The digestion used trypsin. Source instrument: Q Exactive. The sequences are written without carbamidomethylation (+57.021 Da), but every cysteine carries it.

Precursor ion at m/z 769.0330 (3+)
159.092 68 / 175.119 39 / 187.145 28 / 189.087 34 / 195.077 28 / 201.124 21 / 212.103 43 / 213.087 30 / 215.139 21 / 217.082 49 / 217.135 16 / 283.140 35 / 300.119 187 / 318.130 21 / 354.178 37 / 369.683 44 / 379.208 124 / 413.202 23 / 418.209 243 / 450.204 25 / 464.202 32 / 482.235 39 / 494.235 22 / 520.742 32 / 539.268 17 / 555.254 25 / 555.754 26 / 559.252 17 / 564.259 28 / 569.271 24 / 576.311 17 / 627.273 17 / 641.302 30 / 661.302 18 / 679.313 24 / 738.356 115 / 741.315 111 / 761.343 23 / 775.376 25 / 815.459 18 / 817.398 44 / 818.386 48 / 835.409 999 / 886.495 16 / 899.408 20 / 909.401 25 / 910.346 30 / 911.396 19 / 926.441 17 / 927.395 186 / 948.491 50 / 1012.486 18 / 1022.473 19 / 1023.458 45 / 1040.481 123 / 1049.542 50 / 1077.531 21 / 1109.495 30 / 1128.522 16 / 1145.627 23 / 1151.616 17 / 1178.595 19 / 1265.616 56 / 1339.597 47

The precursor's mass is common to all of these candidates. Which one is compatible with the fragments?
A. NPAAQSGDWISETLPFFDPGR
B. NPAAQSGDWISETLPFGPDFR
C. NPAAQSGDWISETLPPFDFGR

Answer: C
Matched b and y ion counts: 17 for A, 17 for B and 20 for C.

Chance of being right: 98%
Ion assignments:
imm(W)	159.092
y1	175.119
internal-TL-CO	187.145
internal-SE-CO	189.087
b2-NH3	195.077
internal-IS	201.124
b2	212.103
internal-TL	215.139
internal-SE	217.082
b3	283.140
internal-SET-H2O	300.119
internal-SET	318.130
b4	354.178
y6++	369.683
y3	379.208
y7++	418.209
b5	482.235
y4	494.235
b6	569.271
y5	641.302
internal-PPFDFG	661.302
y6	738.356
b8	741.315
y7-H2O	817.398
y7-NH3	818.386
y7	835.409
b9	927.395
y8	948.491
a10	1012.486
b10-H2O	1022.473
b10-NH3	1023.458
b10	1040.481
y9	1049.542
b11-H2O	1109.495
y10	1178.595
y11	1265.616
b13-H2O	1339.597